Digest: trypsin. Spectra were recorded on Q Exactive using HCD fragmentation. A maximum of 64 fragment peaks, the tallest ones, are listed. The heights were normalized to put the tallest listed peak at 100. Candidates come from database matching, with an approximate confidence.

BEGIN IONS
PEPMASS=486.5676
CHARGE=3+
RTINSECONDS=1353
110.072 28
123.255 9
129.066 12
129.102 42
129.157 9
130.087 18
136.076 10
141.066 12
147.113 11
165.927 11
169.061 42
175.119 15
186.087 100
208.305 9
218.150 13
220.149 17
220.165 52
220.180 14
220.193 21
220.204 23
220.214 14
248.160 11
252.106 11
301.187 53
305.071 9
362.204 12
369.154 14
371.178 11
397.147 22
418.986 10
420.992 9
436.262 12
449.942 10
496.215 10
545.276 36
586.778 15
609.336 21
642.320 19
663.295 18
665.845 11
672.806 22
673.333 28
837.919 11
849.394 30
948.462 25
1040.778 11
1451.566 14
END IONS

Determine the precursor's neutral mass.
From (m/z − 1.00728) × 3 we get 1456.681 Da.

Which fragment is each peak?
y1 +K: 147.113
y2 +T: 248.160
y3 +N: 362.204
y6 +ADD: 663.295
y8 +SV: 849.394
y9 +V: 948.462
y11 2+ +SH: 586.778
y13 2+ +GD: 672.806
y1-H2O: 129.102
y1-NH3: 130.087
int(GDSH): 397.147
immonium H: 110.072

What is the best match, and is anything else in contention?
IGDSHVSVADDNTK
Probability: 99%

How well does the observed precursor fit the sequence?
m/z calculated: 486.5671. Resulting error: +1.1 ppm.

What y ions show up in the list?
y1, y2, y3, y6, y8, y9, y11 and y13.

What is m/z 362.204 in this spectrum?
The signal at m/z 362.204 corresponds to y3, namely the last 3 residues (NTK), charge 1+.